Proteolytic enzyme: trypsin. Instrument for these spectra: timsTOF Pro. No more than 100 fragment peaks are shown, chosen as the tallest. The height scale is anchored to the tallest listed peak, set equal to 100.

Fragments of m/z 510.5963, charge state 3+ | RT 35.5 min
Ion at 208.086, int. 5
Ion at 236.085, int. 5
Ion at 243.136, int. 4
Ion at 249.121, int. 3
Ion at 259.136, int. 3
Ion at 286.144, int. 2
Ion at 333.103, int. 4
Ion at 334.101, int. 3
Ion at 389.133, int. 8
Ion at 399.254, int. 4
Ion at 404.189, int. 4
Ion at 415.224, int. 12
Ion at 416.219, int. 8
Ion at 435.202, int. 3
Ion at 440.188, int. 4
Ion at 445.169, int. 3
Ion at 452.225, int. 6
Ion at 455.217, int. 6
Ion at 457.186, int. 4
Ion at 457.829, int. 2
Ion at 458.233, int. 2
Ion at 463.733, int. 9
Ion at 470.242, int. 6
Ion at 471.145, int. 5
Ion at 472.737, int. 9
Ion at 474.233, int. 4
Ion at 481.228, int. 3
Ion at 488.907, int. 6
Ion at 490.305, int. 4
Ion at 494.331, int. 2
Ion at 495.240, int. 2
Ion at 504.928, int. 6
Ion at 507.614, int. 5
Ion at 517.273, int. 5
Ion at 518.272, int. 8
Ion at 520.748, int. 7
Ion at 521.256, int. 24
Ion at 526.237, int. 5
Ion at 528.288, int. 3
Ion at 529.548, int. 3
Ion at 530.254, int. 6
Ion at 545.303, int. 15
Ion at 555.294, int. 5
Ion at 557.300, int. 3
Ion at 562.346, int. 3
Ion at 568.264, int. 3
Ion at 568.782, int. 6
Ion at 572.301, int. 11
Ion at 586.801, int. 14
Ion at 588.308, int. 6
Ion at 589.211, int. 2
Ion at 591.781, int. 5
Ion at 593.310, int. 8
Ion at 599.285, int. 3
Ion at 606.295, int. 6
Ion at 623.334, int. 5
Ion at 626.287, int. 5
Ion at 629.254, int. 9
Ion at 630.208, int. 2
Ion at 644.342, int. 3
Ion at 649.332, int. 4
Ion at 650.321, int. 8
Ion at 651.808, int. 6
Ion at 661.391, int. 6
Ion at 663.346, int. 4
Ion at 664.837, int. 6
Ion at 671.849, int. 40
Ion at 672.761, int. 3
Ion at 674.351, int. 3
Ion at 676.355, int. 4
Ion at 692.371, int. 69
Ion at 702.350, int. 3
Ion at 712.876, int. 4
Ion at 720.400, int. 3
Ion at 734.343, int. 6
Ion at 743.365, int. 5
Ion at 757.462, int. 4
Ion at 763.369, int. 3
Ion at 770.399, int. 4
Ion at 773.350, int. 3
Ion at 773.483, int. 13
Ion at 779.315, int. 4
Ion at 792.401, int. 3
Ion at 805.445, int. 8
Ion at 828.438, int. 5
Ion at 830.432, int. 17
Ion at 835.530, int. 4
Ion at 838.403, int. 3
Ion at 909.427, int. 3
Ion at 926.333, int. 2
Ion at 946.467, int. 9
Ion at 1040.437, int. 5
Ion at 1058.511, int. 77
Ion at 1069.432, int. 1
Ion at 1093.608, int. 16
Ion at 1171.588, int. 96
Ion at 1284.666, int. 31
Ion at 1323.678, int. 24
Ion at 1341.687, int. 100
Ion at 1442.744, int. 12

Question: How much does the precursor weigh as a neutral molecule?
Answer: That works out to 1528.767 Da: (m/z − 1.00728) × 3.

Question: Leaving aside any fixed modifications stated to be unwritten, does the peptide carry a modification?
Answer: None to report.

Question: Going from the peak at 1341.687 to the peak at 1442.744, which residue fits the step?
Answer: The step is 101.057; threonine (T) has residue mass 101.048 and matches it.

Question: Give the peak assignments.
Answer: 545.303 -> y_5; 692.371 -> y_6; 415.224 -> y_7^2; 472.737 -> y_8^2; 1058.511 -> y_9; 1171.588 -> y_10; 1284.666 -> y_11; 1341.687 -> y_12; 1442.744 -> y_13; 838.403 -> b_8; 528.288 -> y_5-NH3; 674.351 -> y_6-H2O; 463.733 -> y_8-H2O^2; 520.748 -> y_9-H2O^2; 1323.678 -> y_12-H2O; 712.876 -> y_13-H2O^2; 504.928 -> parent-NH3^3; 243.136 -> internal EL

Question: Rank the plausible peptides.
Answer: STGLLNDHFELAGR (prob. 0.99)

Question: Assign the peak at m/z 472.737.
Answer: Peak m/z 472.737 -> y_8^2: the last 8 residues (DHFELAGR), charge 2+.